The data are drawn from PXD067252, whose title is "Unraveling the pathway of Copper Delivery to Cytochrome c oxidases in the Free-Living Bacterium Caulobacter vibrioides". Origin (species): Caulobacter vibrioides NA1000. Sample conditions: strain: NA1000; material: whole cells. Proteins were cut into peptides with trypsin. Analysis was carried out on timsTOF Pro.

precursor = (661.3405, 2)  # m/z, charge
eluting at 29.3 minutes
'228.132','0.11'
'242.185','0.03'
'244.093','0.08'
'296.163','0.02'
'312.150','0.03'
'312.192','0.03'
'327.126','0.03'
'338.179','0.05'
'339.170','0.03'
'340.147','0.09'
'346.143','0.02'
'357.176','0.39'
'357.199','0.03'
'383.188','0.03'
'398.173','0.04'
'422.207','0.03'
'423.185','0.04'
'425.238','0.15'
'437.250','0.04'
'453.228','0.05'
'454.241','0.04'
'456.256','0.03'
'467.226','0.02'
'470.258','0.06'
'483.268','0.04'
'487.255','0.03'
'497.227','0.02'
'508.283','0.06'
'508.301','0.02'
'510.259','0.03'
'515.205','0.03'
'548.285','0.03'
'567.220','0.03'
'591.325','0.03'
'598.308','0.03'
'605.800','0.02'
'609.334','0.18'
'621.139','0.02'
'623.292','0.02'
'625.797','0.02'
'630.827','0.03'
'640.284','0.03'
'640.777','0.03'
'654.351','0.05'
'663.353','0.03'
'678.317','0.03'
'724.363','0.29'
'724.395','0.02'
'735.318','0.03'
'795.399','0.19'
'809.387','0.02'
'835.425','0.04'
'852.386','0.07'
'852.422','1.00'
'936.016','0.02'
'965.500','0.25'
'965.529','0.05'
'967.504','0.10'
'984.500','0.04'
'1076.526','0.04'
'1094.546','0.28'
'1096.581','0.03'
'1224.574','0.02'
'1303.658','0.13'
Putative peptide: LNELGADTAVYR
ID confidence: near certain, 99%
Modifications: none
Theoretical neutral mass: 1320.6674 Da
Precursor error: -0.7 ppm
Cleavages seen: 9 of 11
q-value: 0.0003
Source protein: Anthranilate synthase component II/para-aminobenzoate synthase glutamine amidotransferase component II (CCNA_01974, A0A0H3C7W3)
Residues: 19-30
Organism: Caulobacter vibrioides
Residues the ladder does not order: L1-N2, Y11-R12
Fragment ions:
'228.132','0.11' <b2>
'242.185','0.03' <unknown>
'244.093','0.08' <int. NE>
'296.163','0.02' <unknown>
'312.150','0.03' <unknown>
'312.192','0.03' <unknown>
'327.126','0.03' <unknown>
'338.179','0.05' <y2>
'339.170','0.03' <b3-H2O>
'340.147','0.09' <b3-NH3>
'346.143','0.02' <unknown>
'357.176','0.39' <b3>
'357.199','0.03' <unknown>
'383.188','0.03' <unknown>
'398.173','0.04' <unknown>
'422.207','0.03' <unknown>
'423.185','0.04' <unknown>
'425.238','0.15' <unknown>
'437.250','0.04' <y3>
'453.228','0.05' <b4-NH3>
'454.241','0.04' <unknown>
'456.256','0.03' <unknown>
'467.226','0.02' <unknown>
'470.258','0.06' <b4>
'483.268','0.04' <unknown>
'487.255','0.03' <unknown>
'497.227','0.02' <unknown>
'508.283','0.06' <y4>
'508.301','0.02' <unknown>
'510.259','0.03' <b5-NH3>
'515.205','0.03' <unknown>
'548.285','0.03' <unknown>
'567.220','0.03' <unknown>
'591.325','0.03' <y5-H2O>
'598.308','0.03' <unknown>
'605.800','0.02' <unknown>
'609.334','0.18' <y5>
'621.139','0.02' <unknown>
'623.292','0.02' <unknown>
'625.797','0.02' <unknown>
'630.827','0.03' <unknown>
'640.284','0.03' <unknown>
'640.777','0.03' <unknown>
'654.351','0.05' <unknown>
'663.353','0.03' <unknown>
'678.317','0.03' <unknown>
'724.363','0.29' <y6>
'724.395','0.02' <unknown>
'735.318','0.03' <unknown>
'795.399','0.19' <y7>
'809.387','0.02' <unknown>
'835.425','0.04' <unknown>
'852.386','0.07' <unknown>
'852.422','1.00' <y8>
'936.016','0.02' <unknown>
'965.500','0.25' <y9>
'965.529','0.05' <unknown>
'967.504','0.10' <unknown>
'984.500','0.04' <b10>
'1076.526','0.04' <y10-H2O>
'1094.546','0.28' <y10>
'1096.581','0.03' <unknown>
'1224.574','0.02' <unknown>
'1303.658','0.13' <unknown>